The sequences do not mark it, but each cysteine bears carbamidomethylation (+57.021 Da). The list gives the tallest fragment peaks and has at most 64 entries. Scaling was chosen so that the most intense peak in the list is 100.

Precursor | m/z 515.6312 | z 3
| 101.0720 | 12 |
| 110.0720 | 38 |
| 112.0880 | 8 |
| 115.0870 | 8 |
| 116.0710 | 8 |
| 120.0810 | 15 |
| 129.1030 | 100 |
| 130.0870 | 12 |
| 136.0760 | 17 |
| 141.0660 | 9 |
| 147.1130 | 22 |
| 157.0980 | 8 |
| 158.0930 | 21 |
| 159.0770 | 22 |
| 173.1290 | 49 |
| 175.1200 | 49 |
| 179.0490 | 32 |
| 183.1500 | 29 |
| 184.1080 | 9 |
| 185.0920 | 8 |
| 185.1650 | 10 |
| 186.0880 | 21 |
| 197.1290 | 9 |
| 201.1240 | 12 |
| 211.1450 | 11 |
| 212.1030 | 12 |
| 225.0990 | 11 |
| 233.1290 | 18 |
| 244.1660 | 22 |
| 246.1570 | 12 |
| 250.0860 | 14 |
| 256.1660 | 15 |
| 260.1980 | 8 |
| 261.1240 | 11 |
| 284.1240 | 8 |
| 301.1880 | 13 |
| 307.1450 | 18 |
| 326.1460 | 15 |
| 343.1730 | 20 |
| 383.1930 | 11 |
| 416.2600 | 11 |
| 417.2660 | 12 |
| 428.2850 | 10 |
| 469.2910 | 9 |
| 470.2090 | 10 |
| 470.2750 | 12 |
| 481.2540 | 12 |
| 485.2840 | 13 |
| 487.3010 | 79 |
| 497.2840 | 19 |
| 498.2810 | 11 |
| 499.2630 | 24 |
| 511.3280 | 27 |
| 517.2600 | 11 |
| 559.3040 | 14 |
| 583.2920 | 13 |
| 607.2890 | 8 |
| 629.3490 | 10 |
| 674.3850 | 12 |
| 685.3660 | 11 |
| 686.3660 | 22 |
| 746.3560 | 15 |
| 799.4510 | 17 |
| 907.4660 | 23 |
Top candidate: TVKVPLGDSHPLGPK
How sure: 99%
Alternative assignments: none
Elemental formula: C70H117N19O20
Monoisotopic mass: 1543.8722 Da
Precursor error: -0.3 ppm
Intensity explained: 33%
Cleavages seen: 7 of 14
From protein: guanosine-diphosphatase (NCU03713, Q1K7Y7)
Position in protein: 372-386
Measured neutral mass: 1543.872 Da
Order not shown by the fragments: T1-V2, K3-V4, P5-L6, G7-H10, P11-L12
Fragment matches:
| 101.0720 | 12 | unassigned
| 110.0720 | 38 | imm. H
| 112.0880 | 8 | unassigned
| 115.0870 | 8 | unassigned
| 116.0710 | 8 | unassigned
| 120.0810 | 15 | unassigned
| 129.1030 | 100 | y1-H2O
| 130.0870 | 12 | y1-NH3
| 136.0760 | 17 | unassigned
| 141.0660 | 9 | unassigned
| 147.1130 | 22 | y1
| 157.0980 | 8 | unassigned
| 158.0930 | 21 | unassigned
| 159.0770 | 22 | unassigned
| 173.1290 | 49 | a2
| 175.1200 | 49 | unassigned
| 179.0490 | 32 | unassigned
| 183.1500 | 29 | unassigned
| 184.1080 | 9 | unassigned
| 185.0920 | 8 | unassigned
| 185.1650 | 10 | unassigned
| 186.0880 | 21 | unassigned
| 197.1290 | 9 | unassigned
| 201.1240 | 12 | b2
| 211.1450 | 11 | unassigned
| 212.1030 | 12 | unassigned
| 225.0990 | 11 | unassigned
| 233.1290 | 18 | unassigned
| 244.1660 | 22 | y2
| 246.1570 | 12 | unassigned
| 250.0860 | 14 | unassigned
| 256.1660 | 15 | y5(2+)
| 260.1980 | 8 | unassigned
| 261.1240 | 11 | unassigned
| 284.1240 | 8 | unassigned
| 301.1880 | 13 | y3
| 307.1450 | 18 | unassigned
| 326.1460 | 15 | unassigned
| 343.1730 | 20 | unassigned
| 383.1930 | 11 | internal PLGD
| 416.2600 | 11 | unassigned
| 417.2660 | 12 | unassigned
| 428.2850 | 10 | b4
| 469.2910 | 9 | unassigned
| 470.2090 | 10 | unassigned
| 470.2750 | 12 | unassigned
| 481.2540 | 12 | unassigned
| 485.2840 | 13 | unassigned
| 487.3010 | 79 | unassigned
| 497.2840 | 19 | unassigned
| 498.2810 | 11 | unassigned
| 499.2630 | 24 | unassigned
| 511.3280 | 27 | y5
| 517.2600 | 11 | unassigned
| 559.3040 | 14 | y11(2+)
| 583.2920 | 13 | unassigned
| 607.2890 | 8 | internal PLGDSH
| 629.3490 | 10 | unassigned
| 674.3850 | 12 | unassigned
| 685.3660 | 11 | unassigned
| 686.3660 | 22 | unassigned
| 746.3560 | 15 | unassigned
| 799.4510 | 17 | unassigned
| 907.4660 | 23 | y9

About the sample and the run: The sample derives from Neurospora crassa. Conditions of this sample: strain: FGSC 2489; genotype: wild type; medium: Vogel's salts, pre-grown on 2% sucrose; treatment: cellobiose; dose: 0.5%; time: 2 minute. Proteins were cut into peptides with trypsin. Spectra from Q Exactive.